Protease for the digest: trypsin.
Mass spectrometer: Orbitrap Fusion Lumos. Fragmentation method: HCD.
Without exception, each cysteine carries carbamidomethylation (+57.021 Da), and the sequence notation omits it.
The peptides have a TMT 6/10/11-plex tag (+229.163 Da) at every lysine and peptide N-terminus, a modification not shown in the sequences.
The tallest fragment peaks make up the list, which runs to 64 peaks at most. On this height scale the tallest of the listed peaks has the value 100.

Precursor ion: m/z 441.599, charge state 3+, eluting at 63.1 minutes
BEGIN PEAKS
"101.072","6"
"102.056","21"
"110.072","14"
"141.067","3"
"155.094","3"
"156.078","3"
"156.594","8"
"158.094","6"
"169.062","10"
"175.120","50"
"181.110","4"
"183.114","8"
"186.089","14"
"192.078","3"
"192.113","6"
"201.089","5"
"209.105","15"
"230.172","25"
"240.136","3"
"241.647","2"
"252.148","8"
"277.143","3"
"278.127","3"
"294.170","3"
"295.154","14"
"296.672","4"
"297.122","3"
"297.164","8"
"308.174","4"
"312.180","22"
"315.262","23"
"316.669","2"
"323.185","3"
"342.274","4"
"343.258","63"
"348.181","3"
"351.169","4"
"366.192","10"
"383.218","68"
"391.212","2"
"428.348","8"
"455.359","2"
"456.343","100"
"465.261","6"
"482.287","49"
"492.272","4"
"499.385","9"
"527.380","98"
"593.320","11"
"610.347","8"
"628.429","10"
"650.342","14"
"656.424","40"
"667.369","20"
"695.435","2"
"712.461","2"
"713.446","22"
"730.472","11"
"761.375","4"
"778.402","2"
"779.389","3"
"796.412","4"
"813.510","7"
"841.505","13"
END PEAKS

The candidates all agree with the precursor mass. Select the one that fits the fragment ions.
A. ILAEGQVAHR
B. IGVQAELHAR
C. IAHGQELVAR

ILAEGQVAHR, choice A. Series b and y, matched ions: 16 for A, 4 for B and 2 for C.

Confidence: secure, 99%
What each peak is: y1 +R 175.120 | y2 +H 312.180 | y2++ 156.594 | y3 +A 383.218 | y3++ 192.113 | y4 +V 482.287 | y4++ 241.647 | y5 +Q 610.347 | y6 +G 667.369 | y7 +E 796.412 | b1 +I 343.258 | b2 +L 456.343 | b3 +A 527.380 | b4 +E 656.424 | b5 +G 713.446 | b6 +Q 841.505 | y1-NH3 158.094 | y2-H2O 294.170 | y2-NH3 295.154 | y3-NH3 366.192 | y4-NH3 465.261 | y5-NH3 593.320 | y5-NH3++ 297.164 | y6-NH3 650.342 | y7-H2O 778.402 | y7-NH3 779.389 | b5-H2O 695.435 | a1 315.262 | a2 428.348 | a3 499.385 | a4 628.429 | a6 813.510 | internal-AH-CO 181.110 | internal-GQ 186.089 | internal-AE 201.089 | internal-AH 209.105 | internal-VAH 308.174 | immonium Q 101.072 | immonium E 102.056 | immonium H 110.072 | cleaved tag 230.172